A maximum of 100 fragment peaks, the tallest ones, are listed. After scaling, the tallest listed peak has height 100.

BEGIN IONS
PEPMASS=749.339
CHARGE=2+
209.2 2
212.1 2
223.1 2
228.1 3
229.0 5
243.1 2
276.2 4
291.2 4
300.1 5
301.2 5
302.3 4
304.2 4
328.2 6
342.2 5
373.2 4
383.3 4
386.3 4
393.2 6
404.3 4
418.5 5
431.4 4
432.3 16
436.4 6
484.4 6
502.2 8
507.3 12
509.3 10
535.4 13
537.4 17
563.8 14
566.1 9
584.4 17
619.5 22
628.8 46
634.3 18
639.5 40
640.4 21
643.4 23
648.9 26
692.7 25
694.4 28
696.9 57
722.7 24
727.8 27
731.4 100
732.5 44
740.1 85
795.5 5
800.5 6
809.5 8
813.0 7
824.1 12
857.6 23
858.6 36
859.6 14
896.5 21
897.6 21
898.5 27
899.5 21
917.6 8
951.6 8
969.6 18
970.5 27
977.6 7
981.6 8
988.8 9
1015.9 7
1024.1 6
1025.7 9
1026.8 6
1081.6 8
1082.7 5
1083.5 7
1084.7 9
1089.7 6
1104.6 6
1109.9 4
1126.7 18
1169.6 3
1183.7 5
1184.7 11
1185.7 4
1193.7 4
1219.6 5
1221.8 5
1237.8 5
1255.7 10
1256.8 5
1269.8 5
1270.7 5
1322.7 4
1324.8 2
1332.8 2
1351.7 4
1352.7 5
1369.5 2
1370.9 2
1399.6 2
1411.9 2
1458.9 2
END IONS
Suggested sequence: IEETESDFDREK (high, 99%)
Formula: C62H96N16O27
Explained intensity: 24%
Bond coverage: 11 of 11
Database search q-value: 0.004
Protein match: Chaperonin GroEL (groEL, A6QIM7)
Residues: 351-362
Protein's organism: Staphylococcus aureus
Neutral mass: 1496.663 Da
Cleavage: one end was not made by the enzyme
Stretches of unproven order: none
Fragment assignments: {"740.1": "prec-18^2+", "694.4": "y5", "692.7": "y11^2+", "619.5": "y10-18^2+", "896.5": "y7", "1126.7": "y9", "584.4": "b5-18", "432.3": "y3", "563.8": "y9^2+", "1255.7": "y10", "1025.7": "y8", "951.6": "b8", "809.5": "y6", "1026.8": "y8 13C", "1256.8": "y10 13C", "276.2": "y2", "1351.7": "b11", "243.1": "b2"}

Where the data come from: Biological source: Staphylococcus aureus subsp. aureus str. Newman. Sample details: strain: Newman; material: cells; medium: chemically defined medium without methionine; treatment: methionine addition after methionine deprivation; dose: 10 mM methionine. Protein digestion was performed with trypsin. Fragment tolerance: 0.5 m/z.